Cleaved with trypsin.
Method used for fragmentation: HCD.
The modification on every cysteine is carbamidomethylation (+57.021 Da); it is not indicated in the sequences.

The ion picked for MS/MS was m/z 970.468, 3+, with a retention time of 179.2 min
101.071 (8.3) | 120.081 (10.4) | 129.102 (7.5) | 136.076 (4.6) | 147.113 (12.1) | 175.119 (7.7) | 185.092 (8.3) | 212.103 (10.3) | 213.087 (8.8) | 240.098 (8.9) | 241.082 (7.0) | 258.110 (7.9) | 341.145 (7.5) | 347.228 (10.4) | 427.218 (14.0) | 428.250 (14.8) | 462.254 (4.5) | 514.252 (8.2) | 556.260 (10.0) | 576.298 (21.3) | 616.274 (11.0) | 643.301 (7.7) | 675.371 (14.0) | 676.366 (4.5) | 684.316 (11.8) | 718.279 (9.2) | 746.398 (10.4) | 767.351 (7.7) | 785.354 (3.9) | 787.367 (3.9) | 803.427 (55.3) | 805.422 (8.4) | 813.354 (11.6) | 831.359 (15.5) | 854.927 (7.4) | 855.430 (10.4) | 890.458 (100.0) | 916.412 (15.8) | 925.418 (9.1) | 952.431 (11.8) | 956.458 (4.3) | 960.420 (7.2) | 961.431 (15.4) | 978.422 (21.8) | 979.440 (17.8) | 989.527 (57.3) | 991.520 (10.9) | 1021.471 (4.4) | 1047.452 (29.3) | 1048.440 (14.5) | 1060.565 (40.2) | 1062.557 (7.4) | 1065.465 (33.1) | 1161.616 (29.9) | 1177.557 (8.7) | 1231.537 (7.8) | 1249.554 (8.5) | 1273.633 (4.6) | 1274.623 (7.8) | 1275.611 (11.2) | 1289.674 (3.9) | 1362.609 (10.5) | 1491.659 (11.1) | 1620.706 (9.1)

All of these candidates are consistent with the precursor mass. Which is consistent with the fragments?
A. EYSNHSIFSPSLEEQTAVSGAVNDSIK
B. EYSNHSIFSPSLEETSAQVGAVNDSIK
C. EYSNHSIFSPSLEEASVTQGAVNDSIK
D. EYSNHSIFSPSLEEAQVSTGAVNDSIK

The answer is EYSNHSIFSPSLEEQTAVSGAVNDSIK, option A.

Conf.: 99%
Interpreted peaks:
101.071 imm. Q
120.081 imm. F
129.102 y1-H2O
136.076 imm. Y
147.113 y1
185.092 int SP
240.098 int EQ-H2O
258.110 int EQ
347.228 y3
427.218 int PSLE
462.254 y4
556.260 int PSLEE
576.298 y5
616.274 b11-H2O²⁺
675.371 y6
684.316 int PSLEEQ
718.279 b6
746.398 y7
803.427 y8
813.354 b7-H2O
831.359 b7
890.458 y9
916.412 b16-H2O²⁺
925.418 b16²⁺
952.431 b17-NH3²⁺
960.420 b8-H2O
978.422 b8
989.527 y10
1047.452 b9-H2O
1048.440 b9-NH3
1060.565 y11
1065.465 b9
1161.616 y12
1231.537 b11-H2O
1249.554 b11
1289.674 y13
1362.609 b12
1491.659 b13
1620.706 b14